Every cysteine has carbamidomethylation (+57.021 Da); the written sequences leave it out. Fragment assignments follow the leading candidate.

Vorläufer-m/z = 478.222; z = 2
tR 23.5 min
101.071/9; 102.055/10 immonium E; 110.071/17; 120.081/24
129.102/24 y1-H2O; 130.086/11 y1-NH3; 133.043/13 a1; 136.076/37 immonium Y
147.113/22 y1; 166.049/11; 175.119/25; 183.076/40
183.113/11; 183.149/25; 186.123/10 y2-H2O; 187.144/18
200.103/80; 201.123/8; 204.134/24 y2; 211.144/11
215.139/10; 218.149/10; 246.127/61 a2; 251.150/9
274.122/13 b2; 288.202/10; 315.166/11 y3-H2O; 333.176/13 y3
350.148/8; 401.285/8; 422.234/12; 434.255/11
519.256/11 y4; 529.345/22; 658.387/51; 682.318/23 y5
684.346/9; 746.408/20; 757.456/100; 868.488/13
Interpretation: CLYWEGK
Estimated probability: 0.99
Close rivals: -
Molecular formula: C44H62N10O12S; Backbone bonds with an ion: 5 of 6; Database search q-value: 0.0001; Protein: Delta(24)-sterol reductase (DIM, Q39085); Position in protein: 342-348; Species: Arabidopsis thaliana; Stretches of unproven order: C1-L2

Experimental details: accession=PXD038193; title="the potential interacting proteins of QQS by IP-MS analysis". organism=Arabidopsis thaliana. The sample: material: anthers; time: flower stage 12-15; genotype: QQS overexpression (35S:QQS-Flag); extract: anti-FLAG immunoprecipitation. The proteins were cleaved with trypsin. Fragmentation by HCD; spectra measured on LTQ.